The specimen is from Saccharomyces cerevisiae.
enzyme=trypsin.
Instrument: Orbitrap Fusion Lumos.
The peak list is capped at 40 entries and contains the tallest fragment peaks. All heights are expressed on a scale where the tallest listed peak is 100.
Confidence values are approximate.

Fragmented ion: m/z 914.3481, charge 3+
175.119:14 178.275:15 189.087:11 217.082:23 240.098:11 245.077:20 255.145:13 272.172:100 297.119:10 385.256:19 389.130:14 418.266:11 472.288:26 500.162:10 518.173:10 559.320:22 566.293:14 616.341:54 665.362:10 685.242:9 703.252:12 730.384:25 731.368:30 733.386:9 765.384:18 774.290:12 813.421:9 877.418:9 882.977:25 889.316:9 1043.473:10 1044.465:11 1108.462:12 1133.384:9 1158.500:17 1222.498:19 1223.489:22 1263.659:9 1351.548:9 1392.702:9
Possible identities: {"SEGDEGQADEDEQQDDDM[Oxidation]N[Deamidated]GSSLPR": 0.50, "SEGDEGQADEDEQQ[Deamidated]DDDM[Oxidation]NGSSLPR": 0.10}
The peaks do not settle the modification site.
Peak annotations, taking the likeliest candidate:
175.119 14 y1
178.275 15 ?
189.087 11 a2
217.082 23 b2
240.098 11 ?
245.077 20 int DE
255.145 13 y2-NH3
272.172 100 y2
297.119 10 ?
385.256 19 y3
389.130 14 b4
418.266 11 ?
472.288 26 y4
500.162 10 b5-H2O
518.173 10 b5
559.320 22 y5
566.293 14 ?
616.341 54 y6
665.362 10 ?
685.242 9 b7-H2O
703.252 12 b7
730.384 25 ?
731.368 30 y7
733.386 9 ?
765.384 18 ?
774.290 12 b8
813.421 9 ?
877.418 9 ?
882.977 25 ?
889.316 9 b9
1043.473 10 ?
1044.465 11 y10-CH4SO
1108.462 12 y10
1133.384 9 b11
1158.500 17 ?
1222.498 19 ?
1223.489 22 y11
1263.659 9 ?
1351.548 9 y12
1392.702 9 ?